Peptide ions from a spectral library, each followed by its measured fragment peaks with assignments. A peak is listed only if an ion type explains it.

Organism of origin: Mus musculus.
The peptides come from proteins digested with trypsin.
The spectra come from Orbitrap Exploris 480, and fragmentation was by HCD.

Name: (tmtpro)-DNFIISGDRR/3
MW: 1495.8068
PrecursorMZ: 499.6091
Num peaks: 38
112.09 13 R-NH3 immonium
120.08 100 F immonium
157.11 4 y1-H2O+
158.09 5 y1-NH3+
166.11 49 y2++
175.12 73 y1+
234.12 7 internal-NF-CO
262.12 6 internal-NF
295.65 5 y5++
305.21 5 whole tag
313.21 7 y2-H2O+
314.19 16 y2-NH3+
331.22 25 y2+
352.20 6 y6++
375.20 5 internal-NFI
408.74 3 y7++
416.19 7 internal-SGDR
420.24 21 b1+
482.27 3 y8++
486.24 5 y4-NH3+
506.29 10 a2+
534.28 83 b2+
539.29 19 y9++
572.29 16 y5-H2O+
573.27 24 y5-NH3+
590.30 10 y5+
653.36 36 a3+
681.35 61 b3+
685.37 16 y6-H2O+
686.36 29 y6-NH3+
703.38 11 y6+
766.44 4 a4+
794.44 12 b4+
798.46 4 y7-H2O+
799.44 11 y7-NH3+
816.47 3 y7+
946.51 4 y8-NH3+
1060.55 3 y9-NH3+
Reliability: secure

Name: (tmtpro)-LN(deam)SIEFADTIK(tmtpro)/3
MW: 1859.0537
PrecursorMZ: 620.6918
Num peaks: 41
102.06 19 E immonium
120.08 100 F immonium
159.08 2 internal-AD-CO
187.07 4 internal-AD
189.09 3 internal-DT-CO
191.12 7 internal-FA-CO
199.07 3 internal-DT-H2O
217.08 5 internal-DT
219.11 6 internal-FA
243.13 4 internal-IE
249.12 4 internal-EF-CO
259.11 2 internal-EF-H2O
270.11 4 internal-ADT-H2O
277.12 3 internal-EF
288.12 2 internal-ADT
305.21 8 whole tag
334.14 5 internal-FAD
381.74 2 y4-H2O++
390.30 4 a1+
418.30 18 b1+
451.32 84 y1+
533.33 27 b2+
564.40 26 y2+
592.36 9 a3+
602.35 16 b3-H2O+
665.45 11 y3+
705.45 7 a4+
715.43 4 b4-H2O+
733.44 32 b4+
762.47 5 y4-H2O+
780.48 11 y4+
833.51 3 y5-H2O+
834.49 6 y5-NH3+
844.47 2 b5-H2O+
851.52 3 y5+
862.48 73 b5+
981.56 3 y6-NH3+
1009.55 10 b6+
1080.59 2 b7+
1195.62 3 b8+
1278.65 3 b9-H2O+
Reliability: secure

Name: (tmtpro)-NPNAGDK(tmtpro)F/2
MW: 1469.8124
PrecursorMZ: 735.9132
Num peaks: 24
212.10 7 internal-PN
283.14 4 internal-PNA
305.21 29 whole tag
391.26 27 a1+
419.26 100 b1+
455.19 7 internal-PNAGD
516.31 7 b2+
598.39 46 y2+
602.36 4 a3+
630.35 18 b3+
673.39 7 a4+
701.39 13 b4+
713.42 8 y3+
727.40 6 precursor-NH3++
758.41 5 b5+
770.44 23 y4+
841.47 20 y5+
856.41 3 b6-NH3+
873.44 21 b6+
887.49 8 internal-PNAGDK(tmtpro)
938.49 4 y6-NH3+
955.52 8 y6+
1034.56 4 y7-H2O+
1052.57 70 y7+
Reliability: secure